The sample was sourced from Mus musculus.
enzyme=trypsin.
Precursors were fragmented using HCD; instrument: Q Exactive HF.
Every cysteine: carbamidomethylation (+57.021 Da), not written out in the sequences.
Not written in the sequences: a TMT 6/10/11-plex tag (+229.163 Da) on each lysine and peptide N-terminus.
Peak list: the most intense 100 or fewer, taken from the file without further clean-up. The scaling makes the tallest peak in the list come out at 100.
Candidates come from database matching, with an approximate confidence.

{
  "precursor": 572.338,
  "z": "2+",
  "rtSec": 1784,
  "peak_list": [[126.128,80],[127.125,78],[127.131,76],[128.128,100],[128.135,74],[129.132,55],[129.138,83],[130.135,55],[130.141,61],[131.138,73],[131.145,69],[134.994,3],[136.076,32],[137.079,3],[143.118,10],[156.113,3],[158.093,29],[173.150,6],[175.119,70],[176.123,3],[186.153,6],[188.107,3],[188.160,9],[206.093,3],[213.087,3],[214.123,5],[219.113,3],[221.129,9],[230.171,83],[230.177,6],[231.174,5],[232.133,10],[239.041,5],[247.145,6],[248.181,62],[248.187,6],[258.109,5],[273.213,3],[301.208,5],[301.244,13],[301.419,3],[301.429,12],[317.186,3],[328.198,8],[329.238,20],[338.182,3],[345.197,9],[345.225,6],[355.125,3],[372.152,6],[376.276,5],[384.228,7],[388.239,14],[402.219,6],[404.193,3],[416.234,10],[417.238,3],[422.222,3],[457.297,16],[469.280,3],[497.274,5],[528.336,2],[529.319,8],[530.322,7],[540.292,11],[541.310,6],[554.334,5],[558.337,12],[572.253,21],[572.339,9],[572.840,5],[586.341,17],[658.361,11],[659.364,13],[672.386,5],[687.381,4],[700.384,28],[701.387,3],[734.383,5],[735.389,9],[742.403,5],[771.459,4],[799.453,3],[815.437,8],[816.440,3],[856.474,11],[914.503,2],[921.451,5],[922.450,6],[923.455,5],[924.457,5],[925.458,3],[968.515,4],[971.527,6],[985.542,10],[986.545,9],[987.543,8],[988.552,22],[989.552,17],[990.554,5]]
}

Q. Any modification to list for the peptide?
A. No modification to report.

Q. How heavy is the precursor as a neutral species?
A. With 1.00728 as the proton mass, (m/z − 1.00728) × 2 = 1142.661 Da.

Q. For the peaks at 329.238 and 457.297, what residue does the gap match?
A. The residue mass of glutamine (Q) is 128.059, which matches the gap of 128.059.

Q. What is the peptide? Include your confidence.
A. VQENVGLR [0.99]

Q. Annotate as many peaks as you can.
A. tag reporter = 126.128 | tag reporter = 127.125 | tag reporter = 127.131 | tag reporter = 128.128 | tag reporter = 128.135 | tag reporter = 129.132 | tag reporter = 129.138 | tag reporter = 130.135 | tag reporter = 130.141 | tag reporter = 131.138 | tag reporter = 131.145 | y1-NH3 = 158.093 | y1 = 175.119 | y1 M+1 = 176.123 | tag ion = 230.171 | tag ion M+1 = 231.174 | a1 = 301.244 | y3-NH3 = 328.198 | b1 = 329.238 | y3 = 345.225 | QEN internal = 372.152 | b2 = 457.297 | y5-NH3 = 541.310 | y5 = 558.337 | precursor(2+) = 572.339 | precursor(2+) M+1 = 572.840 | b3 = 586.341 | a4 = 672.386 | y6 = 687.381 | b4 = 700.384 | b4 M+1 = 701.387 | a5 = 771.459 | b5 = 799.453 | y7 = 815.437 | y7 M+1 = 816.440 | b6 = 856.474

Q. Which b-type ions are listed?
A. b1, b2, b3, b4, b5 and b6.

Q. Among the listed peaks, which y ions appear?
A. y1, y3, y5, y6 and y7.

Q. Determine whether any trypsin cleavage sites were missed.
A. Missed cleavages: none.